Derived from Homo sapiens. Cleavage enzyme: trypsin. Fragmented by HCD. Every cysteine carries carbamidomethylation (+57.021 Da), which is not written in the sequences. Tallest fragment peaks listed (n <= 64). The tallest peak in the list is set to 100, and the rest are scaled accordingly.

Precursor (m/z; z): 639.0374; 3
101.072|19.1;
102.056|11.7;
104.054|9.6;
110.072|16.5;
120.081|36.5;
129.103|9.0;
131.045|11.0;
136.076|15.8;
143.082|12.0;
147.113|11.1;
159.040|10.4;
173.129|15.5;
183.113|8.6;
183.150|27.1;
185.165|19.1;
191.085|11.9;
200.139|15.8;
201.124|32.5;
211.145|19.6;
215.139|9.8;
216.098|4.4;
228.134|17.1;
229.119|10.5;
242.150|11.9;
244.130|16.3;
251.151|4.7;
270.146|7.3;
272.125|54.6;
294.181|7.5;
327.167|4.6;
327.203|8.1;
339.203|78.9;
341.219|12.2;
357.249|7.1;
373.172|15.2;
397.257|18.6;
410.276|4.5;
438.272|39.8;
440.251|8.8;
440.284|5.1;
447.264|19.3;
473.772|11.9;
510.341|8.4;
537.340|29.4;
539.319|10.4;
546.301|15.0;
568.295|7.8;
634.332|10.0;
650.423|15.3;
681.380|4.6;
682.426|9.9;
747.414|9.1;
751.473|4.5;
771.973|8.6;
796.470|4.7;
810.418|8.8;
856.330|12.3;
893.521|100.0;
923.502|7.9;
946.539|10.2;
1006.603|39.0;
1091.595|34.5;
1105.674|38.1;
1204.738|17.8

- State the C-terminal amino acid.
  Lysine, K.

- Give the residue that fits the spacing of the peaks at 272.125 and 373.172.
  Difference 101.047, in line with threonine (T) (residue mass 101.048).

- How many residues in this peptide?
  17 residues long.

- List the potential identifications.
    [Carbamyl]-DITPLQVVLPNTALHLK (confident)

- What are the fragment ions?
    147.113 y1
  397.257 y3
  510.341 y4
  682.426 y6
  796.470 y7
  893.521 y8
  447.264 y8++
  1006.603 y9
  1105.674 y10
  1204.738 y11
  771.973 y14++
  159.040 b1
  272.125 b2
  373.172 b3
  129.103 y1-H2O
  131.045 a1
  244.130 a2
  327.203 internal QVV
  339.203 internal PLQ
  341.219 internal LQV
  438.272 internal PLQV
  440.251 internal TPLQ
  440.284 internal LQVV
  537.340 internal PLQVV
  634.332 internal PNTALH
  650.423 internal PLQVVL
  101.072 immonium Q
  110.072 immonium H

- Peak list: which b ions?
  b1, b2 and b3.

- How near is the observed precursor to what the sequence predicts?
  Error in ppm: -1.8 (calculated m/z 639.0386).